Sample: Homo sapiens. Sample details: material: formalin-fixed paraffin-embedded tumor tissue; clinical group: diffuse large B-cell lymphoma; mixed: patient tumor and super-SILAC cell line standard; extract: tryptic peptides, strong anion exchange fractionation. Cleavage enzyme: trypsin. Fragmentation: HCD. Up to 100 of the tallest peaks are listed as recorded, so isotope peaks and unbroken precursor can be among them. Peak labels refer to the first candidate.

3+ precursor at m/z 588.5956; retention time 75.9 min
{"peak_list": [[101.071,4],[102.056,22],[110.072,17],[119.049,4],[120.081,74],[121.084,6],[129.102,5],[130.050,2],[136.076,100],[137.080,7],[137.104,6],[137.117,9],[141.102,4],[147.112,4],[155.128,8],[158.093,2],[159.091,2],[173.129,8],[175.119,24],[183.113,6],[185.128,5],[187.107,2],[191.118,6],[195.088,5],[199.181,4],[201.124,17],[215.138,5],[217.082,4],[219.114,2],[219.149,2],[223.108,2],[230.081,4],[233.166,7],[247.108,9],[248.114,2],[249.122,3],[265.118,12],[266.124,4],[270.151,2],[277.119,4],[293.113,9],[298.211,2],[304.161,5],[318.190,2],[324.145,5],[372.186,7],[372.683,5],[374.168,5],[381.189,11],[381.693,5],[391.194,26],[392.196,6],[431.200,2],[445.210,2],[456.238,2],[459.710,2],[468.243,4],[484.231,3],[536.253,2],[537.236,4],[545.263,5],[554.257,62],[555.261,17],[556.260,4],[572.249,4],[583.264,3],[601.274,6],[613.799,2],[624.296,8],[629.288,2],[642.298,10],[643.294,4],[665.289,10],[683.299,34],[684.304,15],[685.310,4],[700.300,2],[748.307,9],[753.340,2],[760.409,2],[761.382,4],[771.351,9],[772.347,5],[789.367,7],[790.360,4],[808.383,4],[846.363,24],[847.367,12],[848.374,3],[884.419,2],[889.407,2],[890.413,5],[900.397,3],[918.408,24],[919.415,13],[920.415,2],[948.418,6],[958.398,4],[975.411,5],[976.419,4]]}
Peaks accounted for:
175.12	y1 +R
304.16	y2 +Q[Deamidated]
391.19	y3 +S
554.26	y4 +Y
683.30	y5 +E
846.36	y6 +Y
975.41	y7 +E
219.11	b2 +FA
484.23	b4 +QH
642.30	b6 +GT
789.37	b7 +F
918.41	b8 +E
459.71	b8 2+
158.09	y1-NH3
374.17	y3-NH3
537.24	y4-NH3
665.29	y5-H2O
700.30	y11-H2O 2+
771.35	b7-H2O
900.40	b8-H2O
191.12	a2
456.24	a4
890.41	a8
195.09	int(HG)
217.08	int(SQ[Deamidated])
249.12	int(TF)
265.12	int(EY-CO)
266.12	int(QH)
277.12	int(FE)
293.11	int(EY)
101.07	imm(Q)
102.06	imm(E)
110.07	imm(H)
120.08	imm(F)
136.08	imm(Y)
121.08	imm(F) isotope
137.08	imm(Y) isotope
392.20	y3 isotope
555.26	y4 isotope
556.26	y4 2nd isotope
684.30	y5 isotope
685.31	y5 2nd isotope
772.35	b7-H2O isotope
847.37	y6 isotope
848.37	y6 2nd isotope
919.42	b8 isotope
920.42	b8 2nd isotope
976.42	y7 isotope
Proposed sequence: FAQHGTFEYEYSQ[Deamidated]R (very strong)
Elemental formula: C80H106N20O26 | Matched intensity: 73% | Cleavages seen: 10 of 13 | Source protein: Splicing factor, proline- and glutamine-rich (SFPQ, P23246) | Protein's organism: Homo sapiens | Precursor neutral mass: 1762.765 Da | Residues the ladder does not order: F1-A2, Q3-H4, G5-T6